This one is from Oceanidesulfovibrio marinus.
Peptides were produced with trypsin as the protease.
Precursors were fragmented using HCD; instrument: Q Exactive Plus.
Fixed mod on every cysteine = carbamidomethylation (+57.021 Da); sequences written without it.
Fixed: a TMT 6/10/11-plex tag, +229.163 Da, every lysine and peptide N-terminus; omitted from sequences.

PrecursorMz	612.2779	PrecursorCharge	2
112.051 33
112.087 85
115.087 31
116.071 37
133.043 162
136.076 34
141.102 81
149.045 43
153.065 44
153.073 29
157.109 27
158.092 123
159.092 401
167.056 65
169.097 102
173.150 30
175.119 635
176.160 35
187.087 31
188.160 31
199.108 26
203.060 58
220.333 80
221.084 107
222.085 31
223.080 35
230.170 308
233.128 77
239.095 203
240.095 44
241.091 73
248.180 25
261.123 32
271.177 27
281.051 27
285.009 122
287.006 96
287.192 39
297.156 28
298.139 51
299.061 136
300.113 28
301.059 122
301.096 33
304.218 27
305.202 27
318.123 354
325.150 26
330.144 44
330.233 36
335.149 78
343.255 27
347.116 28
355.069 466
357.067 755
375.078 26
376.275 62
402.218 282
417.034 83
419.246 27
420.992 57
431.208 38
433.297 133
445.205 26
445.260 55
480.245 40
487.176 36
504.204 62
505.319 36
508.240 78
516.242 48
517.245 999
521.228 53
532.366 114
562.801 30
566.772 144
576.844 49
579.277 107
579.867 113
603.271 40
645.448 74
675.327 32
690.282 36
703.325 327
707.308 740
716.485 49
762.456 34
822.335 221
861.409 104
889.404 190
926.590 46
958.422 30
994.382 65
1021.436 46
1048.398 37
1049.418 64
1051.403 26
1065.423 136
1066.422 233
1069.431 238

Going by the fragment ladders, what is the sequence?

The precursor at m/z 612.2779, charge 2+, has a neutral mass of 1222.541 Da.

y series (read from the C-terminus; start 19.018, water plus a proton):
y1 175.119: +156.101 = R
y2 335.149: +160.030 = C(+57.02)
y3 521.228: +186.079 = W
y4 707.308: +186.080 = W
y5 822.335: +115.027 = D
Taking the last y ion from MH+ leaves 401.21 = possibly D + G, after taking off the terminal +229.16

The b series goes from the N-terminus, and its starting value is a proton (1.007):
b1 287.192: +286.185 = G with the terminal +229.16
b2 402.218: +115.026 = D
b3 517.245: +115.027 = D
b4 703.325: +186.080 = W
b5 889.404: +186.079 = W
From the final b ion to the whole peptide (MH+ minus water): 316.13 = possibly C(+57.02) + R

It matches GDDWWCR, which is 1222.539 Da by calculation.

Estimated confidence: confident, 99%
Fragment assignments:
ion	m/z
y1	175.119
y2	335.149
y3	521.228
y4	707.308
y5	822.335
b1	287.192
b2	402.218
b3	517.245
b4	703.325
b5	889.404
y1-H2O	157.109
y1-NH3	158.092
y2-NH3	318.123
y3-NH3	504.204
y4-NH3	690.282
a4	675.327
a5	861.409
precursor-H2O++	603.271
internal-WC	347.116
imm R-NH3	112.087
imm C(cam)	133.043
imm W	159.092
cleaved tag	230.170